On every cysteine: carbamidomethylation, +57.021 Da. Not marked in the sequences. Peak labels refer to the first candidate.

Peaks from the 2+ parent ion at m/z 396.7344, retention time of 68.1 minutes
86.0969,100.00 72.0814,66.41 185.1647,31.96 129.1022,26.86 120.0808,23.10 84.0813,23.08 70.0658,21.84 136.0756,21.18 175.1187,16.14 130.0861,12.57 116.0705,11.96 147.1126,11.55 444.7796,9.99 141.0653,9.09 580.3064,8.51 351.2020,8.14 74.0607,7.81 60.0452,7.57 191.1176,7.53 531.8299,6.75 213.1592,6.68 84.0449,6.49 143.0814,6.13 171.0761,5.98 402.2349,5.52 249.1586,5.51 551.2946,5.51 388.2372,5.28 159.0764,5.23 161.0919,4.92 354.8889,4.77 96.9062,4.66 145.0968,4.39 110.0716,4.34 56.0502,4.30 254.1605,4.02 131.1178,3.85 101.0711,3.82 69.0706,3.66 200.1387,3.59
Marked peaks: y1 147.11, y3 351.20, y5 580.31, b2 213.16, y1-H2O 129.10, y1-NH3 130.09, a2 185.16, imm(V) 72.08, imm(T) 74.06, imm(Q-NH3) 84.04, imm(K-NH3) 84.08, imm(L/I) 86.10, imm(Q) 101.07, imm(F) 120.08
Possible sequences: {"VLTQGFK": "45%"}
Neutral mass: 791.454 Da

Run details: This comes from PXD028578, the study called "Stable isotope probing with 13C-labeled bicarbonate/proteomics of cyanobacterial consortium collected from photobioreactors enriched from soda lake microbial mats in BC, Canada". Species: Phormidium sp. OSCR. Experimental condition: material: cell pellet; treatment: 13C-bicarbonate (2% 13C); setting: stirred photobioreactor, 16:8 h light:dark. Digestion of the proteins employed trypsin. Fragmentation by HCD; spectra measured on Q Exactive.